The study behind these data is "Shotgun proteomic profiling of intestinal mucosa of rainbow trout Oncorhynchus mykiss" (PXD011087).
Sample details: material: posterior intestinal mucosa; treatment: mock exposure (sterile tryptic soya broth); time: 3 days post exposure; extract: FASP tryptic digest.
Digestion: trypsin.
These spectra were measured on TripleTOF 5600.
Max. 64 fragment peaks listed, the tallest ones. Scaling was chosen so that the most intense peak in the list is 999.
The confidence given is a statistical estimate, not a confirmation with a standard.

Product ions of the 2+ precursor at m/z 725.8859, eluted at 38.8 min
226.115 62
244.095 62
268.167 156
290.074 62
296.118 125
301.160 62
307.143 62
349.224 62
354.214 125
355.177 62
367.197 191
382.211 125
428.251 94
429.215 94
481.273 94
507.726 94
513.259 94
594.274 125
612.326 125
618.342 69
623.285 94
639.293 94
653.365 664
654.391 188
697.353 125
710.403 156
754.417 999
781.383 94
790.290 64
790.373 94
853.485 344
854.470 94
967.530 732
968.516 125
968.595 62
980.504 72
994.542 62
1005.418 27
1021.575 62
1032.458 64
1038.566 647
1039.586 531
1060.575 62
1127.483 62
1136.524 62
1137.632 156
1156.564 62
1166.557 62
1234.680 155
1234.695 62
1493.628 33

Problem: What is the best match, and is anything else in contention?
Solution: ESPVANVTPQGPVR
Confidence: confident
Next best: none

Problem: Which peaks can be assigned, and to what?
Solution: PVA internal at 268.167, y3-NH3 at 354.214, PVANV internal at 481.273, y6 at 653.365, b7 at 697.353, y7 at 754.417, y8 at 853.485, y9 at 967.530, y10 at 1038.566, y11 at 1137.632, y12 at 1234.695

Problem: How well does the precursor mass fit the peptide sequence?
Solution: Theory gives m/z 725.8861; the error is then -0.2 ppm.